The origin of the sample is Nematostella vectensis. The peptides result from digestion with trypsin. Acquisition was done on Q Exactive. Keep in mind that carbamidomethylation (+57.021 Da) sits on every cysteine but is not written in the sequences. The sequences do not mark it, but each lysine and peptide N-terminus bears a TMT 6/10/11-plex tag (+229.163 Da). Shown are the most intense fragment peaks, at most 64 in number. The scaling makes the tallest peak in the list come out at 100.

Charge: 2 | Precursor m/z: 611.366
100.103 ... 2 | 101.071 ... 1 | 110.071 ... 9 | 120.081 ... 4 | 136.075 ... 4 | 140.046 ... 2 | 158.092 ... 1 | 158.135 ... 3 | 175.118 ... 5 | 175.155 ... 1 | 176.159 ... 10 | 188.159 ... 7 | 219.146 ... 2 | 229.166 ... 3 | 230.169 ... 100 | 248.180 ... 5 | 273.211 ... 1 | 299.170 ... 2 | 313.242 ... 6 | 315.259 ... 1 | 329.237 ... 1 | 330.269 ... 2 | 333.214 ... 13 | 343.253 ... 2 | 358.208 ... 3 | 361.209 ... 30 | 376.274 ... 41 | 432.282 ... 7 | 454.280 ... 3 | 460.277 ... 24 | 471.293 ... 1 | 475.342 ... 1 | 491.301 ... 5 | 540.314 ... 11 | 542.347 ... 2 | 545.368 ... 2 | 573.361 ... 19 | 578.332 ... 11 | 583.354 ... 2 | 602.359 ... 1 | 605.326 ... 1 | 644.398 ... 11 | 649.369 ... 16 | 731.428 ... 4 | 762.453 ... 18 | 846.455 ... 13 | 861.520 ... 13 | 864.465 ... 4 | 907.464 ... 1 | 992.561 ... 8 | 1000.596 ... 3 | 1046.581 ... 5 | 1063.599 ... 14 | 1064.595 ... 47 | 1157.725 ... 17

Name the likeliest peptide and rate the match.
MVLASDK
Certainty: 99%
Also possible: none

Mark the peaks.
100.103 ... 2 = none | 101.071 ... 1 = none | 110.071 ... 9 = none | 120.081 ... 4 = none | 136.075 ... 4 = none | 140.046 ... 2 = none | 158.092 ... 1 = none | 158.135 ... 3 = none | 175.118 ... 5 = none | 175.155 ... 1 = none | 176.159 ... 10 = none | 188.159 ... 7 = none | 219.146 ... 2 = none | 229.166 ... 3 = none | 230.169 ... 100 = tag ion | 248.180 ... 5 = none | 273.211 ... 1 = none | 299.170 ... 2 = none | 313.242 ... 6 = none | 315.259 ... 1 = none | 329.237 ... 1 = none | 330.269 ... 2 = none | 333.214 ... 13 = a1 | 343.253 ... 2 = none | 358.208 ... 3 = none | 361.209 ... 30 = b1 | 376.274 ... 41 = y1 | 432.282 ... 7 = a2 | 454.280 ... 3 = none | 460.277 ... 24 = b2 | 471.293 ... 1 = none | 475.342 ... 1 = none | 491.301 ... 5 = y2 | 540.314 ... 11 = none | 542.347 ... 2 = none | 545.368 ... 2 = a3 | 573.361 ... 19 = b3 | 578.332 ... 11 = y3 | 583.354 ... 2 = none | 602.359 ... 1 = precursor-H2O++ | 605.326 ... 1 = none | 644.398 ... 11 = b4 | 649.369 ... 16 = y4 | 731.428 ... 4 = b5 | 762.453 ... 18 = y5 | 846.455 ... 13 = b6 | 861.520 ... 13 = y6 | 864.465 ... 4 = none | 907.464 ... 1 = none | 992.561 ... 8 = none | 1000.596 ... 3 = none | 1046.581 ... 5 = none | 1063.599 ... 14 = none | 1064.595 ... 47 = none | 1157.725 ... 17 = none

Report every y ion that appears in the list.
y1, y2, y3, y4, y5 and y6.

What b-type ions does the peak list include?
b1, b2, b3, b4, b5 and b6.